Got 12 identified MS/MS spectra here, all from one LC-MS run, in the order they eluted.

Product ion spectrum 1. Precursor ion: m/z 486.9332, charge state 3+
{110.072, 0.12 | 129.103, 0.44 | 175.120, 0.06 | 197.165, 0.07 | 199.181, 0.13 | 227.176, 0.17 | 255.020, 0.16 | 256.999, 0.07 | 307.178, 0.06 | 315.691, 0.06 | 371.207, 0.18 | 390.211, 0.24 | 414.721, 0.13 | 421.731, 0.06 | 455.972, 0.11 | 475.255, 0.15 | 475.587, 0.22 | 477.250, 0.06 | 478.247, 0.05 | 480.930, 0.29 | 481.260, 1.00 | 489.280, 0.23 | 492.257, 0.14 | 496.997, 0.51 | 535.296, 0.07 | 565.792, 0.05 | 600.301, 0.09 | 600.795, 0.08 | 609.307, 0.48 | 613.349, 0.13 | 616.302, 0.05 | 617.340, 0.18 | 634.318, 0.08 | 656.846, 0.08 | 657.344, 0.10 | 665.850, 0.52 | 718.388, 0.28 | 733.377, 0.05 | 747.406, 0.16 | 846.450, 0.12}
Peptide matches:
- KLSFHQTQVSQR 99%
Mass error: +2.6 ppm
Order not fixed by the main ion series: S10-Q11
Assigned peaks: precursor-NH3(3+) (481.260); y11(2+) (665.850); y10(2+) (609.307); precursor-H2O(3+) (480.930); y6 (718.388); y3 (390.211); y4 (489.280); y5 (617.340); b6(2+) (371.207); y8(2+) (492.257); b5 (613.349); y7-H2O(2+) (414.721); y7 (846.450); imm. H (110.072); y11-H2O(2+) 13C (657.344); y10-NH3(2+) (600.795); y11-H2O(2+) (656.846); b9(2+) (535.296); b7(2+) (421.731); b5(2+) (307.178); y1 (175.120); b8-NH3(2+) (477.250); y9(2+) (565.792)

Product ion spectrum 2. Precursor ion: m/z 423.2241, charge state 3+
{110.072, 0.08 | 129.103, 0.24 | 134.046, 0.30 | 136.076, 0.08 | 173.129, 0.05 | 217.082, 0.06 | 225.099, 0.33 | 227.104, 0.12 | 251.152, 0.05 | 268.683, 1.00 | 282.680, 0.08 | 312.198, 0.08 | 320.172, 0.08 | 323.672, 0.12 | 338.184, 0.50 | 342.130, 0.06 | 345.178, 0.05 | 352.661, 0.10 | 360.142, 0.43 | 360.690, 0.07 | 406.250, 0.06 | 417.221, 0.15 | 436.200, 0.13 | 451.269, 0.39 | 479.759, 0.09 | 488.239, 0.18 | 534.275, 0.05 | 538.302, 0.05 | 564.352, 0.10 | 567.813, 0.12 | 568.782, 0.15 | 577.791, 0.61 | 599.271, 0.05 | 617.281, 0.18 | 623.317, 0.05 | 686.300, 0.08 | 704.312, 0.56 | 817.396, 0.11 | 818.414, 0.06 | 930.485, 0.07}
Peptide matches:
- LSHLLSEKPED 99%
Mass error: +3.9 ppm
Order not fixed by the main ion series: P9-E10
Assigned peaks: y10(2+) (577.791); y6 (704.312); b3 (338.184); y3 (360.142); b4 (451.269); int(SH) (225.099); y1 (134.046); y5 (617.281); y4 (488.239); precursor-H2O(3+) (417.221); y10-H2O(2+) (568.782); b10(2+) (567.813); int(PE) (227.104); y7 (817.396); b5 (564.352); y6(2+) (352.661); imm. H (110.072); b3-H2O (320.172); y6-H2O (686.300); b5(2+) (282.680); y8 (930.485); int(SE) (217.082); y3-H2O (342.130); int(HL) (251.152); a2 (173.129); y9(2+) (534.275); int(SEK) (345.178); y5-H2O (599.271)

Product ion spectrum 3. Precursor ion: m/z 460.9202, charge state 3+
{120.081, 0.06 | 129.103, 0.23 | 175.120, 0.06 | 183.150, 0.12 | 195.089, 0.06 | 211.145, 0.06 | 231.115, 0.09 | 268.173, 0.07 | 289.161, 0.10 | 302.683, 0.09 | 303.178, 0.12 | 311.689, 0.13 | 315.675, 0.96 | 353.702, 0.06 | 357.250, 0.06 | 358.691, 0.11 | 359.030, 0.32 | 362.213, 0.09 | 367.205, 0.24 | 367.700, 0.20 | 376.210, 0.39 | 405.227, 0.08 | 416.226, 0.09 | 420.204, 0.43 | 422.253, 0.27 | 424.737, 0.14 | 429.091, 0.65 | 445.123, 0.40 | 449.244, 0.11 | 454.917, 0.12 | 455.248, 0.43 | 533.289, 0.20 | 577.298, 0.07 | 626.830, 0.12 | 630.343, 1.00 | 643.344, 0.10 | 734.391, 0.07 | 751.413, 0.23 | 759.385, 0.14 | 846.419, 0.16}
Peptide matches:
- KVGHLSEPLMNR 99%
Mass error: +3.2 ppm
Order not fixed by the main ion series: G3-H4
Assigned peaks: y5 (630.343); y5(2+) (315.675); y3 (420.204); precursor-NH3(3+) (455.248); b7(2+) (376.210); b4 (422.253); b7-H2O(2+) (367.205); b7 (751.413); y4 (533.289); b7-NH3(2+) (367.700); y7 (846.419); b8(2+) (424.737); y6 (759.385); b6(2+) (311.689); precursor-H2O(3+) (454.917); y11(2+) (626.830); b6-NH3(2+) (303.178); y2 (289.161); b8-NH3(2+) (416.226); b6-H2O(2+) (302.683); b4-NH3 (405.227); y10(2+) (577.298); b5(2+) (268.173); b7-NH3 (734.391); y1 (175.120); int(GH) (195.089); b2-NH3 (211.145)

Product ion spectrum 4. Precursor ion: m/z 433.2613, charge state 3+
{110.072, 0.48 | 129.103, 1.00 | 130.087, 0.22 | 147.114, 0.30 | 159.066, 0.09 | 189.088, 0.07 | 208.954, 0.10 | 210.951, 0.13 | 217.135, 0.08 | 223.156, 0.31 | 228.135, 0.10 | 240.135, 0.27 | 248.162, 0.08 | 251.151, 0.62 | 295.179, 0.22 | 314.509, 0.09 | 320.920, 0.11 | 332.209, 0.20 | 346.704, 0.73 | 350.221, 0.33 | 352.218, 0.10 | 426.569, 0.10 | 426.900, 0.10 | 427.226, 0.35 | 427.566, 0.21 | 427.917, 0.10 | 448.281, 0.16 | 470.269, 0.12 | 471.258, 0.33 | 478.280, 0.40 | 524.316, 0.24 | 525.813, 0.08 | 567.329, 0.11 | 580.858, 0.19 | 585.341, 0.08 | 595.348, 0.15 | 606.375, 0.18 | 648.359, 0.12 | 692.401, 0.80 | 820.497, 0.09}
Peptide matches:
- HLVQKPFSLTK 99%
Mass error: +5.1 ppm
Order not fixed by the main ion series: S8-L9
Assigned peaks: y1-H2O (129.103); y6 (692.401); y6(2+) (346.704); b2 (251.151); imm. H (110.072); b4 (478.280); b3 (350.221); a2 (223.156); y1 (147.114); y9(2+) (524.316); y1-NH3 (130.087); b5-NH3(2+) (295.179); b3-H2O (332.209); y10(2+) (580.858); b5 (606.375); y4 (448.281); y5 (595.348); b10-H2O(2+) (567.329); int(VQ) (228.135); b6(2+) (352.218); y7 (820.497); y2 (248.162); b9(2+) (525.813)

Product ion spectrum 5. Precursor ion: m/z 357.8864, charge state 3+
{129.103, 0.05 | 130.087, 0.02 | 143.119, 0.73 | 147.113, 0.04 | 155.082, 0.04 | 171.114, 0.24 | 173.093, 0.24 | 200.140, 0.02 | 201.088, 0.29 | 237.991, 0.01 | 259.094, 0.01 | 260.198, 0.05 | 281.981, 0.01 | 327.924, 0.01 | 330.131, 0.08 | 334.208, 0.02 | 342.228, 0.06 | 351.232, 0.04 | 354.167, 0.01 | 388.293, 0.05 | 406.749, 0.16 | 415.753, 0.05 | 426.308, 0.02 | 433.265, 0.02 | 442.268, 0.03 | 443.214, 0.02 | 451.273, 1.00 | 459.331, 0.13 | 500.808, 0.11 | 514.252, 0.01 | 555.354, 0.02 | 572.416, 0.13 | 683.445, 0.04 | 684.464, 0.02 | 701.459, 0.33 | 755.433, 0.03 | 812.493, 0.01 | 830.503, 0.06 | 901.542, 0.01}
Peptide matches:
- AVAEELAKLK 99%
Mass error: +3.5 ppm
Order not fixed by the main ion series: none
Assigned peaks: y8(2+) (451.273); a2 (143.119); y6 (701.459); int(AE) (201.088); b2 (171.114); int(AE-CO) (173.093); y7-H2O(2+) (406.749); y4 (459.331); y5 (572.416); y9(2+) (500.808); int(AEE) (330.131); y6-H2O(2+) (342.228); y7 (830.503); y1-H2O (129.103); y7(2+) (415.753); y2 (260.198); y3 (388.293); y1 (147.113); y6-H2O (683.445); y6(2+) (351.232); y8-H2O(2+) (442.268); y1-NH3 (130.087); y9(3+) (334.208); int(AK) (200.140); int(AEEL) (443.214); int(LAKL) (426.308); y8 (901.542); int(EE) (259.094); y7-H2O (812.493)

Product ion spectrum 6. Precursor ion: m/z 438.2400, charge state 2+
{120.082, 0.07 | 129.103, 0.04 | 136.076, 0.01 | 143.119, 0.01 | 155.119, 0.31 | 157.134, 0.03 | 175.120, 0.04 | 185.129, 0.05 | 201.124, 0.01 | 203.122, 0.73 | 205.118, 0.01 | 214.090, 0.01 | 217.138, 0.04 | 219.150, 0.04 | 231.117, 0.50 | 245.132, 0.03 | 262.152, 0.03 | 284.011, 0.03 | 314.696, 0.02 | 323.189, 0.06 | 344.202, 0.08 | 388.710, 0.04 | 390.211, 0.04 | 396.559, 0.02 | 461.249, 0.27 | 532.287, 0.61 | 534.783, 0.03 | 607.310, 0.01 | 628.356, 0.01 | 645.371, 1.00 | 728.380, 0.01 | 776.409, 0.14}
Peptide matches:
- VMLAAQSR 90%
Mass error: -4.6 ppm
Order not fixed by the main ion series: none
Assigned peaks: y6 (645.371); a2 (203.122); y5 (532.287); b2 (231.117); y4 (461.249); y7 (776.409); b3 (344.202); y6(2+) (323.189); int(LA) (185.129); y3 (390.211); y1 (175.120); int(ML-CO) (217.138); y7(2+) (388.710); int(LA-CO) (157.134); int(ML) (245.132); y2 (262.152)

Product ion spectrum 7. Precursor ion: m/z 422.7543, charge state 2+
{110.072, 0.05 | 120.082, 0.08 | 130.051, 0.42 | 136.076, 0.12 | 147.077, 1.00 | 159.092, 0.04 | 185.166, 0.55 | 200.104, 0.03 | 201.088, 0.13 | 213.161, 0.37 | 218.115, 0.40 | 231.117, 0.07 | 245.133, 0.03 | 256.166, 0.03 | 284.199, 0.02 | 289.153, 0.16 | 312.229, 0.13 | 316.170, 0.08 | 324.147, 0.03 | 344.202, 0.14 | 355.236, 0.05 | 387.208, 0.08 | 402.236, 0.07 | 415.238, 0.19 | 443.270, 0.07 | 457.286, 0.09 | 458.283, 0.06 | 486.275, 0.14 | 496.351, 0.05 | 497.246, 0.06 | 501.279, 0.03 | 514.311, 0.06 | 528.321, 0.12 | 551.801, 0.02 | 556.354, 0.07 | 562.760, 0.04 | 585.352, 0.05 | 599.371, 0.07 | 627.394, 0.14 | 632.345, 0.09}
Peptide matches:
- VLVMLAAQ 99%
Mass error: +6.2 ppm
Order not fixed by the main ion series: V1-L2
Assigned peaks: y1 (147.077); a2 (185.166); y1-NH3 (130.051); y2 (218.115); b2 (213.161); int(VMLA) (415.238); y3 (289.153); int(LVM) (344.202); b6 (627.394); b3 (312.229); y2-NH3 (201.088); y6 (632.345); int(LVML) (457.286); int(MLA) (316.170); int(MLAA) (387.208); b5 (556.354); b4 (443.270); int(VM) (231.117); y4 (402.236); int(ML) (245.133); int(LAA) (256.166); y2-H2O (200.104)

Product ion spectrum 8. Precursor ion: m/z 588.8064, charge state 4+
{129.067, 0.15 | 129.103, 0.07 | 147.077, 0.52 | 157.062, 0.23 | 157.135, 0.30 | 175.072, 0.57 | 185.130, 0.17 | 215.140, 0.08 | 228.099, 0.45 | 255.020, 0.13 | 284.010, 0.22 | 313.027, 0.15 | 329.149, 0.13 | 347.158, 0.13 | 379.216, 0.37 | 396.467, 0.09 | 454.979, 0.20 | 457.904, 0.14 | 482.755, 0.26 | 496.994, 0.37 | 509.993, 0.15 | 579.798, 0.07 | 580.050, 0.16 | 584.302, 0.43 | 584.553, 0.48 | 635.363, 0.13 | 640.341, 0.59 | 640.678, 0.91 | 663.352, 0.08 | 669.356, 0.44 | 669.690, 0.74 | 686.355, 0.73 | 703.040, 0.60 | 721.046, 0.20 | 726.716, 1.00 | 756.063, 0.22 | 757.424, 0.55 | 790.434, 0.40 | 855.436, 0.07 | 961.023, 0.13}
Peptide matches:
- SSATSPISHLPGSLMEPVEKER 90%
Mass error: +7.4 ppm
Order not fixed by the main ion series: P6-L10, P11-E16, P17-R22
Assigned peaks: y20(3+) (726.716); y17(3+) 13C (640.678); y18(3+) 13C (669.690); y12(2+) (686.355); y19(3+) (703.040); y17(3+) (640.341); b2 (175.072); y6 (757.424); a2 (147.077); precursor-NH3(4+) (584.553); b3-H2O (228.099); y18(3+) (669.356); precursor-H2O(4+) (584.302); y6(2+) (379.216); b2-H2O (157.062); y12(3+) (457.904); b4-H2O (329.149); b4 (347.158)

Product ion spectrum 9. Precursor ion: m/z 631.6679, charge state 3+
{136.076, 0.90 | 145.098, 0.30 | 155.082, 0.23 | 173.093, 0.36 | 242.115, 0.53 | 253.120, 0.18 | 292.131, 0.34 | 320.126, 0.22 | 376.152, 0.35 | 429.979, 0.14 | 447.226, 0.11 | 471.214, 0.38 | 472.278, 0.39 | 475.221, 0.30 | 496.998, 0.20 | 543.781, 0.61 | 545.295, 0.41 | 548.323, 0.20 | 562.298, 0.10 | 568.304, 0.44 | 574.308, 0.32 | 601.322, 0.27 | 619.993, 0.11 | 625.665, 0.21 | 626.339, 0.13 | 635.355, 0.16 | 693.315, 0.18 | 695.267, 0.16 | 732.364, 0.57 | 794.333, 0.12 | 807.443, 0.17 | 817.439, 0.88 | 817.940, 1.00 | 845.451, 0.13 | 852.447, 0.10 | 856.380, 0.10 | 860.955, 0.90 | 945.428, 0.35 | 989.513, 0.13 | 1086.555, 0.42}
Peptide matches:
- ATSPISHLPGSLMEPVEK 90%
Mass error: +5.6 ppm
Order not fixed by the main ion series: A1-T2, P4-L8, P9-S11, P15-K18
Assigned peaks: y15(2+) 13C (817.940); y16(2+) (860.955); y15(2+) (817.439); y10(2+) (543.781); y6 (732.364); b3-H2O (242.115); y10 (1086.555); y15(3+) (545.295); y4 (472.278); b2 (173.093); y16(3+) (574.308); a2 (145.098); y5 (601.322); b2-H2O (155.082); precursor-H2O(3+) (625.665); int(PISHL) (548.323); b8 (807.443); y7 (845.451); y16-NH3(2+) (852.447)

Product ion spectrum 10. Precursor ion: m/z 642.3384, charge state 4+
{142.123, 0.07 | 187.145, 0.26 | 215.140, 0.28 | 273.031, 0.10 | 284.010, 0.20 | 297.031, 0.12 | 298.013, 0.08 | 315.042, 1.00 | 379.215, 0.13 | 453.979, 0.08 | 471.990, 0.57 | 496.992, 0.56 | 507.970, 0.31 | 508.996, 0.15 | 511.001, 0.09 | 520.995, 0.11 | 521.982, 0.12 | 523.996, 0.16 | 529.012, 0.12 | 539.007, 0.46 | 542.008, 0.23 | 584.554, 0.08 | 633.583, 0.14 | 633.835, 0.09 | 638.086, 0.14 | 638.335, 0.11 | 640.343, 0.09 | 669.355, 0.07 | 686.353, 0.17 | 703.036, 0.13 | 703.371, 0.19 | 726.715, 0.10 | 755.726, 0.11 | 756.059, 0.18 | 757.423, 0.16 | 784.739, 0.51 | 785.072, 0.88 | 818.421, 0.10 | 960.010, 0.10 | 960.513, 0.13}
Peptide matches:
- LTSSATSPISHLPGSLMEPVEKER 90%
Mass error: +5.3 ppm
Order not fixed by the main ion series: P8-L12, P13-E18, P19-R24
Assigned peaks: y22(3+) 13C (785.072); y22(3+) (784.739); b2 (215.140); a2 (187.145); y19(3+) 13C (703.371); y21(3+) 13C (756.059); y12(2+) (686.353); y6 (757.423); precursor-NH3(4+) (638.086); y17(2+) 13C (960.513); y6(2+) (379.215); y19(3+) (703.036); y21(3+) (755.726); precursor-NH3(4+) 13C (638.335); y20(3+) (726.715); y17(2+) (960.010); y23(3+) (818.421); y17(3+) (640.343); y18(3+) (669.355)

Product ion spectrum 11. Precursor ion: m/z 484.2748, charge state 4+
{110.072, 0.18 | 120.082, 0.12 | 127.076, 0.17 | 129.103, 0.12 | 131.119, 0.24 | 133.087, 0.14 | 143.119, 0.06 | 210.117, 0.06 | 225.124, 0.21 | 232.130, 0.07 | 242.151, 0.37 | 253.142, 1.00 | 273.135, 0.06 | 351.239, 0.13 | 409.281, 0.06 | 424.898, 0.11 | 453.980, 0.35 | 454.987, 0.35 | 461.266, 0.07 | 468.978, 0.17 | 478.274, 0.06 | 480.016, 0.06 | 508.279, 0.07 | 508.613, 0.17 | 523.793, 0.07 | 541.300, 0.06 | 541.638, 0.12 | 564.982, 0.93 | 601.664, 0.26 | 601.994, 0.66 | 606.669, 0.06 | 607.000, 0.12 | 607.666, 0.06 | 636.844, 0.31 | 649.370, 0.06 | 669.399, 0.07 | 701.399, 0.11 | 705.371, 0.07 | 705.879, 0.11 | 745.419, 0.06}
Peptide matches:
- LQAVLHPEFHIQFLGGK 99%
Mass error: +6.6 ppm
Order not fixed by the main ion series: P7-E8, F9-I11, Q12-K17
Assigned peaks: y15(3+) (564.982); b2 (242.151); y11(2+) (636.844); b2-NH3 (225.124); imm. H (110.072); y1-H2O (129.103); imm. F (120.082); y14(3+) 13C (541.638); y11(3+) (424.898); y12(2+) 13C (705.879); y12(2+) (705.371); y13(3+) (508.279); y9(2+) (523.793); y16(3+) (607.666); y6 (649.370); y14(3+) (541.300); precursor-NH3(4+) (480.016)

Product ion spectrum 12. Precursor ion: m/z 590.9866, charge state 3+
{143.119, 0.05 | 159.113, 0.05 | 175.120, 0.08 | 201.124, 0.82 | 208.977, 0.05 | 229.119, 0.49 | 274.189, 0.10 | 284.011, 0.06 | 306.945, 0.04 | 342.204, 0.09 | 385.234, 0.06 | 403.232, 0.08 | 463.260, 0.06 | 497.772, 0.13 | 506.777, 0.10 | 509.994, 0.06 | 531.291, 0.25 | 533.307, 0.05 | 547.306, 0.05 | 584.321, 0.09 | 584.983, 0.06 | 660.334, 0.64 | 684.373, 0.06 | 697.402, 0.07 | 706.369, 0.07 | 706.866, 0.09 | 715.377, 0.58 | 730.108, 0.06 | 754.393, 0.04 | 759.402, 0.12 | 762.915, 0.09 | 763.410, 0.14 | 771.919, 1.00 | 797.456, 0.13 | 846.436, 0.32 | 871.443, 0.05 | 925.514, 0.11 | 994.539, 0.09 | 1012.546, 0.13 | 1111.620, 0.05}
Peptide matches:
- [Carbamyl]-PKASKELQSVEQEVR 99%
Mass error: +6.1 ppm
Order not fixed by the main ion series: P1-E6
Assigned peaks: y5 (660.334); y7 (846.436); y4 (531.291); b7 (797.456); b9-H2O(2+) (497.772); b9 (1012.546); y6 (759.402); b8 (925.514); y2 (274.189); b9(2+) (506.777); b9-H2O (994.539); y1 (175.120); y3 (403.232); b8(2+) (463.260); precursor-H2O(3+) (584.983); b6 (684.373); b10-H2O(2+) (547.306); b10 (1111.620)

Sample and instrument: The sample is from Homo sapiens. The fragmentation method was HCD.